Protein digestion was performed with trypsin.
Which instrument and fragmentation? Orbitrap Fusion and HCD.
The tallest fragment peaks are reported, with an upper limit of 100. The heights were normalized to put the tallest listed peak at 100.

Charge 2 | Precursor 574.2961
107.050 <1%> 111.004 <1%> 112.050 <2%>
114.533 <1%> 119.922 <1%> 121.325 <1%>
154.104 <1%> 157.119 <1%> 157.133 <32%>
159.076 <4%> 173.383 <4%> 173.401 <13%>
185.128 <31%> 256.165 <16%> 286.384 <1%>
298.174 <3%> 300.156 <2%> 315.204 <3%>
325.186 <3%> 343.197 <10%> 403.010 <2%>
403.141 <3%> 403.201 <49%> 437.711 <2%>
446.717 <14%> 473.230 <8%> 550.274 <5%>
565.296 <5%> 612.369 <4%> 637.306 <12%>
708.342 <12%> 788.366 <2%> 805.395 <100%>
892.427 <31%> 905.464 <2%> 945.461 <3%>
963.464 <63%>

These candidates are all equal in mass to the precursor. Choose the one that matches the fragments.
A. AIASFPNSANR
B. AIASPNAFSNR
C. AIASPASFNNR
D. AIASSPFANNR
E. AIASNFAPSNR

C, that is, AIASPASFNNR. The b and y ion matches total 8 for A, 9 for B, 11 for C, 8 for D and 8 for E.

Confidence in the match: 99%
Peak assignments: 403.20 (y3 +NNR); 550.27 (y4 +F); 637.31 (y5 +S); 708.34 (y6 +A); 805.40 (y7 +P); 892.43 (y8 +S); 446.72 (y8++); 963.46 (y9 +A); 185.13 (b2 +AI); 256.17 (b3 +A); 343.20 (b4 +S); 788.37 (y7-NH3); 437.71 (y8-H2O++); 945.46 (y9-H2O); 473.23 (y9-H2O++); 325.19 (b4-H2O); 157.13 (a2); 315.20 (a4); 565.30 (p-H2O++); 159.08 (internal AS)